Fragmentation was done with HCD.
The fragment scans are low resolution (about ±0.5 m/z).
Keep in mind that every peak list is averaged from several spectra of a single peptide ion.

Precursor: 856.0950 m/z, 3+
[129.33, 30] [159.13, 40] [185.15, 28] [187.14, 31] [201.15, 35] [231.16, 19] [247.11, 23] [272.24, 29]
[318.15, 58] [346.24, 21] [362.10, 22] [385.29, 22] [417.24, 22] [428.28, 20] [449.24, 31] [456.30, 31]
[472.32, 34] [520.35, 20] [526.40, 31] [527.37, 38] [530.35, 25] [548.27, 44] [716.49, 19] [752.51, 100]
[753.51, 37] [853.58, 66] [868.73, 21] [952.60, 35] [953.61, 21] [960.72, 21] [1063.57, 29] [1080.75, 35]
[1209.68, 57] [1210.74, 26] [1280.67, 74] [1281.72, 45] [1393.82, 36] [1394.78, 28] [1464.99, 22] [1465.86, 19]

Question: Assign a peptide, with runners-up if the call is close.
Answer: VSDDMVLAAAEALAEQVTPEHIEK
Confidence in the match: 99%

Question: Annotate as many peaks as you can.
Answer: 159.13 a2, 187.14 b2, 417.24 b4, 520.35 a5, 526.40 y4, 530.35 b5-H2O, 548.27 b5, 752.51 y6, 753.51 y6+i, 853.58 y7, 868.73 y16(2+), 952.60 y8, 953.61 y8+i, 960.72 y18(2+), 1063.57 y9-NH3, 1080.75 y9, 1209.68 y10, 1280.67 y11, 1281.72 y11+i, 1393.82 y12, 1394.78 y12+i, 1464.99 y13, 1465.86 y13+i